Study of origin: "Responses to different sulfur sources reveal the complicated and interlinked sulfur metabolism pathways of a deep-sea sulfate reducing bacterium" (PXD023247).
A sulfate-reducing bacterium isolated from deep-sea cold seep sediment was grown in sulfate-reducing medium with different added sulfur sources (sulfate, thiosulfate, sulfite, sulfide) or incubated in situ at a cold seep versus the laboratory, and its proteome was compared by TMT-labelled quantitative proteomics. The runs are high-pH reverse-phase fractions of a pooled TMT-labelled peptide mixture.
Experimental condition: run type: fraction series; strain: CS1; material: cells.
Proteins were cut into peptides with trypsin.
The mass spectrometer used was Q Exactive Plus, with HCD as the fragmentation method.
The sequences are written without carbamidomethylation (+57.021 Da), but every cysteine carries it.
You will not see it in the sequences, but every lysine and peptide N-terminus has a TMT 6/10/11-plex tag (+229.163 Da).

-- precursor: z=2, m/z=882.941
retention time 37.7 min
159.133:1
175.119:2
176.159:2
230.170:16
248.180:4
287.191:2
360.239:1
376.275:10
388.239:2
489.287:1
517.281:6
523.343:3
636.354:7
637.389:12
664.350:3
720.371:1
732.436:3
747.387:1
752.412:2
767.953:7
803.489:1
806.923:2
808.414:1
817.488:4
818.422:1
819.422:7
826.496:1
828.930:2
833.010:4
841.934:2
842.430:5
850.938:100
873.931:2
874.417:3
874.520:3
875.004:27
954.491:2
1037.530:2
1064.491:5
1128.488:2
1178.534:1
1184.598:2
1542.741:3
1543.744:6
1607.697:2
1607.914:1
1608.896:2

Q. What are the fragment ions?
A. 376.275 y1 +K, 523.343 y2 +F, 637.389 y3 +N, 752.412 y4 +D, 954.491 y6 +AM, 287.191 b1 +G, 388.239 b2 +T, 517.281 b3 +E, 664.350 b4 +F, 1128.488 b8, 1037.530 y7-64, 1184.598 y8-64, 747.387 b5-64, 818.422 b6-64, 1064.491 b8-64, 1178.534 b9-64, 489.287 a3, 636.354 a4, 850.938 prec-64^2, 873.931 prec-18^2, 874.417 prec-17^2, 230.170 tag ion

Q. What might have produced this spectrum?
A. GTEFM[+15.9949]AMDNFK
Confidence: very strong

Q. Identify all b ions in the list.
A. b1, b2, b3, b4 and b8.

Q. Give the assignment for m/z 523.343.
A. m/z 523.343 is assigned as y2, that is, the last 2 residues (FK), charge 1+.

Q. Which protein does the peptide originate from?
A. Lipoprotein (DQK91_13625, A0A6P1ZEJ6), residues 198 to 208.